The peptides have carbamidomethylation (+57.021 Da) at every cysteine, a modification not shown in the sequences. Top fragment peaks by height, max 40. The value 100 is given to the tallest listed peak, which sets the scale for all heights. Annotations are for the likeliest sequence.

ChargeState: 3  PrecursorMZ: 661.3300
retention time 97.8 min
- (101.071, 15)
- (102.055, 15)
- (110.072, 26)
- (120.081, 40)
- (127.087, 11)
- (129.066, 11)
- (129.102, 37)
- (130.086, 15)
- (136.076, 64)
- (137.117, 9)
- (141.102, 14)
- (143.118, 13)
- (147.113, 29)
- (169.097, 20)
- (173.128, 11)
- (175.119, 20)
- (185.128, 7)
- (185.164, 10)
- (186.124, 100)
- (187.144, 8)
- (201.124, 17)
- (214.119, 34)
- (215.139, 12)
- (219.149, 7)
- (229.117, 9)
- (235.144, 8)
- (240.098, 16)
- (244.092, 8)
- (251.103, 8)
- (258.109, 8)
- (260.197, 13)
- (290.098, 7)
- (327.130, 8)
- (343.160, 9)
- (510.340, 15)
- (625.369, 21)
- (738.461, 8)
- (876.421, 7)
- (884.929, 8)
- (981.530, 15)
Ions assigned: 101.071 (Imm-Q), 102.055 (Imm-E), 110.072 (Imm-H), 129.102 (y1-H2O), 130.086 (y1-NH3), 147.113 (y1), 186.124 (a2), 187.144 (y3^2), 201.124 (int. VE-CO), 214.119 (b2), 229.117 (int. VE), 240.098 (int. EQ-H2O), 244.092 (int. QD), 258.109 (int. EQ), 260.197 (y2), 290.098 (int. SSD), 343.160 (b3), 510.340 (y4), 625.369 (y5), 876.421 (y15-NH3^2), 884.929 (y15^2), 981.530 (y8)
ID: NVEQSSDLQDQLN[Deamidated]HLLK 99%
Mods: deamidation on N13; Formula: C83H136N24O32; Mass error: -3.6 ppm; Cleavages seen: 8 of 16; Protein's organism: Homo sapiens; Precursor neutral mass: 1980.968 Da; Residues the ladder does not order: N1-V2, Q4-Q9, D10-L12

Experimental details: This sample is of Homo sapiens origin. The sample: material: prostate tissue, FFPE radical prostatectomy; method: Super-SILAC spike-in standard, Q Exactive; extract: whole cell protein extract, FASP digest, SAX fractionation. Proteolytic enzyme: trypsin. For these spectra the fragmentation method was HCD.